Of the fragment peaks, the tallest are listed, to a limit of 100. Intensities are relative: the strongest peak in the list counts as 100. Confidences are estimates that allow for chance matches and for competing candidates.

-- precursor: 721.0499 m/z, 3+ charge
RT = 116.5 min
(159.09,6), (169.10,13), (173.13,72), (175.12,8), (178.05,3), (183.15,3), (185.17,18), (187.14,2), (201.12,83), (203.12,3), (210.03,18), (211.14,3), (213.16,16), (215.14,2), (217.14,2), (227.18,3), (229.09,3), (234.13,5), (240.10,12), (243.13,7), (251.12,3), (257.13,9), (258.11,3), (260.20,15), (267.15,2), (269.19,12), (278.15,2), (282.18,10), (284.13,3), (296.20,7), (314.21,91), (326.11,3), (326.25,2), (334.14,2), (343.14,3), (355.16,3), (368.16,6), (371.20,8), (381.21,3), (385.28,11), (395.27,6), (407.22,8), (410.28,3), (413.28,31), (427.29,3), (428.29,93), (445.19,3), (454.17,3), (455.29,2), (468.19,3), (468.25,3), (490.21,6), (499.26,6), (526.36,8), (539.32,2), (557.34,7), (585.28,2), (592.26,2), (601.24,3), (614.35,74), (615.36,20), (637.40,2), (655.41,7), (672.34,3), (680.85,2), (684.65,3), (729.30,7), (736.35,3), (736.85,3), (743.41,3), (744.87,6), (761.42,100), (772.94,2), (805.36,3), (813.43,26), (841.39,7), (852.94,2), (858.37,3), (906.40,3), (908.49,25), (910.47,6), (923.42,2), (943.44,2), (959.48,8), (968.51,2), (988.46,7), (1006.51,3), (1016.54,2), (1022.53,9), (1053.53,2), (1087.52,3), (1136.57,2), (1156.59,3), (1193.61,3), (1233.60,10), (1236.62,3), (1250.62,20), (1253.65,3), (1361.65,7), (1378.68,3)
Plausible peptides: {"SLLVLEQQGGNNFFGEPALK": "99%"}
Modified residues: none
Matched intensity: 77%
Measured neutral mass: 2160.128 Da
Assigned peaks: 169.10 int PA | 173.13 a2 | 185.17 int LV-CO | 201.12 b2 | 213.16 int LV | 215.14 int LE-CO | 227.18 int LL | 229.09 int NN | 240.10 int EQ-H2O | 243.13 int LE | 257.13 int QQ | 258.11 int EQ | 260.20 y2 | 282.18 int PAL | 284.13 int GEP | 296.20 b3-H2O | 314.21 b3 | 326.25 int LLV | 334.14 int FGE | 343.14 int GGNN | 355.16 int GEPA | 371.20 int LEQ | 381.21 y7++ | 385.28 a4 | 395.27 b4-H2O | 413.28 b4 | 428.29 y4 | 455.29 int LVLE | 499.26 int LEQQ | 526.36 b5 | 539.32 y5-H2O | 557.34 y5 | 614.35 y6 | 637.40 b6-H2O | 655.41 b6 | 743.41 y7-H2O | 744.87 y14-H2O++ | 761.42 y7 | 908.49 y8 | 1022.53 y9 | 1193.61 y11 | 1233.60 y12-NH3 | 1236.62 b12-NH3 | 1250.62 y12 | 1253.65 b12 | 1361.65 y13-NH3 | 1378.68 y13

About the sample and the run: Protease: trypsin. Analysis was carried out on Q Exactive.